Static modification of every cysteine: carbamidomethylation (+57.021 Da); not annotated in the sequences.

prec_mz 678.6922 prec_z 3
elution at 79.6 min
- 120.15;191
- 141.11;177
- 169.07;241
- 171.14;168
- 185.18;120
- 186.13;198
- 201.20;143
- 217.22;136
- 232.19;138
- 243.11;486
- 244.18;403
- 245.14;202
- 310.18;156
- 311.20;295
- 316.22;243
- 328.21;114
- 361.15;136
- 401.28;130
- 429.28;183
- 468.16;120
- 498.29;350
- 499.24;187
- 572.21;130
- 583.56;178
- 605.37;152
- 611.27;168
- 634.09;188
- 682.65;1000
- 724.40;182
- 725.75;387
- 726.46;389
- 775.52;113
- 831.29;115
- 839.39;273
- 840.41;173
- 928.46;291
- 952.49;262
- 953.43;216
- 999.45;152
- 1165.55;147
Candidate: ANGLEVSPTGGVLDLIHEGR
Est. probability: 99%
Mods: none
Mass error: +0.3 ppm
Share of listed intensity explained: 54%
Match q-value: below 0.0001
Source protein: UvsX protein (SPN3US_0216, G5DEV9)
Location: 102-121
Residues whose order the peaks leave open: A1-N2, L4-E5, G10-V12, G19-R20
Interpreted peaks: y13^2 = 682.65, b3 = 243.11, y14^2 = 725.75, y4 = 498.29, y7 = 839.39, y8 = 952.49, b2-NH3 = 169.07, b2 = 186.13, y12^2 = 634.09, y6 = 724.40, y11^2 = 583.56, y7 iso1 = 840.41, y5 = 611.27, y11 = 1165.55, y2 = 232.19, y3 = 361.15, b5-NH3 = 468.16, a4 = 328.21, y15^2 = 775.52

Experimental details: Biological source: Salmonella phage SPN3US. The proteins underwent trypsin digestion. Spectra were acquired on Orbitrap Fusion Lumos. The fragment scans are low resolution (about ±0.5 m/z).